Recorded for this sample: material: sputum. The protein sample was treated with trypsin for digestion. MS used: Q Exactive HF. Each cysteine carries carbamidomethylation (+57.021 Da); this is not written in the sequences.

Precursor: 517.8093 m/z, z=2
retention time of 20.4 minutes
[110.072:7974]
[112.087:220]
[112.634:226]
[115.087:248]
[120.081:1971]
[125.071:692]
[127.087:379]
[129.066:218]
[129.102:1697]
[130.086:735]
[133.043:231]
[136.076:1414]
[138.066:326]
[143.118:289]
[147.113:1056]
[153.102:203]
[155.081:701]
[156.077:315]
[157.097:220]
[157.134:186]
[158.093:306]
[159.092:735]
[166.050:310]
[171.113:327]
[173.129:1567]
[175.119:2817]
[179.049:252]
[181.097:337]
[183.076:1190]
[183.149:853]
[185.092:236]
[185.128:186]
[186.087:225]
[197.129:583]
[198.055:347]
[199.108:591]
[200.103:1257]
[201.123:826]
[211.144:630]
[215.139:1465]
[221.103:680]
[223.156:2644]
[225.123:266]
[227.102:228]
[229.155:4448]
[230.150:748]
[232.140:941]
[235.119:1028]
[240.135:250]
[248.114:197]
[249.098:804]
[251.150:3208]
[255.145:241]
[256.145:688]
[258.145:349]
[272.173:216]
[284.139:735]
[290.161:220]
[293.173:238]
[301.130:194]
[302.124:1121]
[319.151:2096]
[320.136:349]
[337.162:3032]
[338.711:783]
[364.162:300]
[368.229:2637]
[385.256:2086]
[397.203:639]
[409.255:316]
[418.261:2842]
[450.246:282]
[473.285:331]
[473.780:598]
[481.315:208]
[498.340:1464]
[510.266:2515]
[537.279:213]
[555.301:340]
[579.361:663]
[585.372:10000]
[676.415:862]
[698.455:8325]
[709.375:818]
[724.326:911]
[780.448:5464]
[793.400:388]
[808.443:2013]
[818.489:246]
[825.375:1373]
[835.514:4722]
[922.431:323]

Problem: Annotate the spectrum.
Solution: 175.119 (y1 +R) | 385.256 (y3 +PL) | 498.340 (y4 +L) | 585.372 (y5 +S) | 698.455 (y6 +L) | 835.514 (y7 +H) | 418.261 (y7^2) | 200.103 (b2 +AQ) | 337.162 (b3 +H) | 450.246 (b4 +L) | 537.279 (b5 +S) | 158.093 (y1-NH3) | 368.229 (y3-NH3) | 481.315 (y4-NH3) | 818.489 (y7-NH3) | 409.255 (y7-H2O^2) | 473.285 (y8-H2O^2) | 473.780 (y8-NH3^2) | 183.076 (b2-NH3) | 319.151 (b3-H2O) | 320.136 (b3-NH3) | 173.129 (int. LS-CO) | 183.149 (int. LP-CO) | 201.123 (int. LS) | 211.144 (int. LP) | 223.156 (int. HL-CO) | 251.150 (int. HL) | 110.072 (imm H) | 112.087 (imm R-NH3)

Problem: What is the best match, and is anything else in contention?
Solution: AQHLSLPLR
Conf.: very high, 99%

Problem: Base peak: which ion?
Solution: The peak at m/z 585.372 comes from y5, that is, the last 5 residues (SLPLR), charge 1+.

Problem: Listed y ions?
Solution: y1, y3, y4, y5, y6 and y7.

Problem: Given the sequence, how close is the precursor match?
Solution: The calculated m/z equals 517.8089; accordingly, the error equals +0.8 ppm.

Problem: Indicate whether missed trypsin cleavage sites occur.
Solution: Count: 0.